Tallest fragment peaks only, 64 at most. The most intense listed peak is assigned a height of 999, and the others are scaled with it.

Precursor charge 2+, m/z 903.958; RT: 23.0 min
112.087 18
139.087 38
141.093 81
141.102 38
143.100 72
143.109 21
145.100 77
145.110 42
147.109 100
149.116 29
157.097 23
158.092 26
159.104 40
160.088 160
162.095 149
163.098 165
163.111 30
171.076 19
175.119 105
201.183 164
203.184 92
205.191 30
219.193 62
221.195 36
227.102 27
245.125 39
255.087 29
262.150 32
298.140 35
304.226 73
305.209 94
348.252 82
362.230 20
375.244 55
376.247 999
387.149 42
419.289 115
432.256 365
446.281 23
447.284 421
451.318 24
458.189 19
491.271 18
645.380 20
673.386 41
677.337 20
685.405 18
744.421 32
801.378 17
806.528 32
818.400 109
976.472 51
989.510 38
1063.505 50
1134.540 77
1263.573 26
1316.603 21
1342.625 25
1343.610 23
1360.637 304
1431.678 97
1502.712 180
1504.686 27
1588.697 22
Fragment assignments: 112.087 imm R-NH3 | 158.092 y1-NH3 | 175.119 y1 | 227.102 internal PE | 245.125 y2-NH3 | 262.150 y2 | 298.140 internal APE | 348.252 a1 | 376.247 b1 | 387.149 internal PSSD | 419.289 a2 | 432.256 y4 | 447.284 b2 | 458.189 internal PSSDA | 673.386 b4 | 744.421 b5 | 801.378 y8-NH3 | 818.400 y8 | 976.472 y10 | 989.510 b8 | 1063.505 y11 | 1134.540 y12 | 1263.573 y13 | 1342.625 y14-H2O | 1343.610 y14-NH3 | 1360.637 y14 | 1431.678 y15
Best hit: (itraq8)-AAPEASGTPSSDAVSR - confident, 99%
Modifications: an iTRAQ 8-plex tag on the N-terminus
Formula: C67[13C]7H123N22[15N]O29
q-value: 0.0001
Source protein: Coronin-1A (CORO1A, P31146)
Taxon: Homo sapiens
Order not shown by the fragments: G7-T8, P9-D12, A13-V14

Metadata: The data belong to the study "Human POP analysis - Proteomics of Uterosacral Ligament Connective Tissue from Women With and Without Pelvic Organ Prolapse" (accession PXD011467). Material from Homo sapiens was analysed. Recorded for this sample: material: uterosacral ligament connective tissue. Peptides were produced with trypsin as the protease. The data come from Q Exactive.